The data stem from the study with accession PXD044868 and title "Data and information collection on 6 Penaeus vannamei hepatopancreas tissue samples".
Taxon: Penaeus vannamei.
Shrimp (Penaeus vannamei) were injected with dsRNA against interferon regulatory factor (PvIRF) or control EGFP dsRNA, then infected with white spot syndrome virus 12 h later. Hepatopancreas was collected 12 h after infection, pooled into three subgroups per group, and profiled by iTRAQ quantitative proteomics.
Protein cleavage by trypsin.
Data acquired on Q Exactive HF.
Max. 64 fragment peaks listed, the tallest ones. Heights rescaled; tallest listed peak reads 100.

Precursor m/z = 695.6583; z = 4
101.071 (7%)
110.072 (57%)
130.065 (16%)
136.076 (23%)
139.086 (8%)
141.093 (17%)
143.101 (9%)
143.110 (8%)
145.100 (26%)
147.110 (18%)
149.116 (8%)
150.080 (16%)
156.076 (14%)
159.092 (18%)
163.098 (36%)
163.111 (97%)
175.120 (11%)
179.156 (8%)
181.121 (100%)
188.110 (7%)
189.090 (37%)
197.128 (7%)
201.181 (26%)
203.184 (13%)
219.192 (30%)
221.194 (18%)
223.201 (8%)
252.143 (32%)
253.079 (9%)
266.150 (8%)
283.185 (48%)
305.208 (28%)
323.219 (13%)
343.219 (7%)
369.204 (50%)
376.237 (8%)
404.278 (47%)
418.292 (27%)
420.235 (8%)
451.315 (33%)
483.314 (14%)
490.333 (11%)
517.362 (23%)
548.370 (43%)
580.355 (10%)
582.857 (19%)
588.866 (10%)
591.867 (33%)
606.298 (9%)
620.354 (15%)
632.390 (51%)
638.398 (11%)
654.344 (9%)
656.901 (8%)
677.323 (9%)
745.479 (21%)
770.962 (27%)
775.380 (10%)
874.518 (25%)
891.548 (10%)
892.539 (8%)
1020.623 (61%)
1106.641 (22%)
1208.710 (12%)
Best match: [iTRAQ8plex]-LK[iTRAQ8plex]DFTVIDPGSEALHPK[iTRAQ8plex]
Probability correct: 90%
Next best: none
Precursor mass error: -0.3 ppm
Matched intensity: 16%
Bonds covered: 7 of 16
Source protein: Putative vacuolar protein sorting-associated protein 13C (C7M84_012993, A0A3R7PJS0)
Organism: Penaeus vannamei
Measured neutral mass: 2778.604 Da
Residues whose order the peaks leave open: K2-D3, F4-V6, I7-D8, P9-L14
Peaks accounted for: 110.072 immonium H; 548.370 y2; 451.315 y1; 770.962 b8^2; 418.292 b1; 620.354 y9^2; 483.314 b3^2; 656.901 b6^2; 343.219 y3^2